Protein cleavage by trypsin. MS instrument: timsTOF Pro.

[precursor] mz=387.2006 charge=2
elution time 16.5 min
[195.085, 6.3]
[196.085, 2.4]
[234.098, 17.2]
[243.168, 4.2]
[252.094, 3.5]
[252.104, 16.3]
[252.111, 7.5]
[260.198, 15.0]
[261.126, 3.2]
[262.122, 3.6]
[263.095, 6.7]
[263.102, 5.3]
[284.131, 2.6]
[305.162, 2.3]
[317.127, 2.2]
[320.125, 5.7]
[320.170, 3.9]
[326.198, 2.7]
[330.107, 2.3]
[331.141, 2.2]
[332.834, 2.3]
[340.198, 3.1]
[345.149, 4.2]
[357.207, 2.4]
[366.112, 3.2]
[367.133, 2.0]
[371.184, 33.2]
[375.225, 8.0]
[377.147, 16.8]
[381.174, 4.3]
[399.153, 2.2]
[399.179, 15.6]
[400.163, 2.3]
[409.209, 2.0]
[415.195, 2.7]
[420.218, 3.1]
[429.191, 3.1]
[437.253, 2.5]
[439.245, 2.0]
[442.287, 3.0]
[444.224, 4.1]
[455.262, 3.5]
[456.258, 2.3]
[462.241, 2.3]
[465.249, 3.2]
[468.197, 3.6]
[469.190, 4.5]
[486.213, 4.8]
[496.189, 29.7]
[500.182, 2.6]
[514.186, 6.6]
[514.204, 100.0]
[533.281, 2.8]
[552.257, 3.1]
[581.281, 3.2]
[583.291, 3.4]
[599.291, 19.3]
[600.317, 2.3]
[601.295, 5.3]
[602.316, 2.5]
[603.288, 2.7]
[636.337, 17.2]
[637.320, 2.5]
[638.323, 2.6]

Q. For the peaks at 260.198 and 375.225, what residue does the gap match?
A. Subtraction gives 115.027, which matches the residue mass of aspartate (D) (115.027).

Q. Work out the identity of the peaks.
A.
- y2, 260.198
- y3, 375.225
- y6, 636.337
- b2, 195.085
- b3, 252.111
- b4, 399.179
- b5, 514.204
- y2-NH3, 243.168
- b3-H2O, 234.098
- a4, 371.184
- a5, 486.213
- internal GGF, 262.122
- internal FD, 263.102
- internal GFD, 320.125
- internal GGFD, 377.147

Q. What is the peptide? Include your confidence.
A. HGGFDLK [0.95]

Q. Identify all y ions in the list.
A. y2, y3 and y6.

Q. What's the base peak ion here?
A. m/z 514.204 = b5; the first 5 residues (HGGFD), charge 1+.

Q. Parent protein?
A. Imidazoleglycerol-phosphate dehydratase (hisB, B8GW12), residues 47 to 53.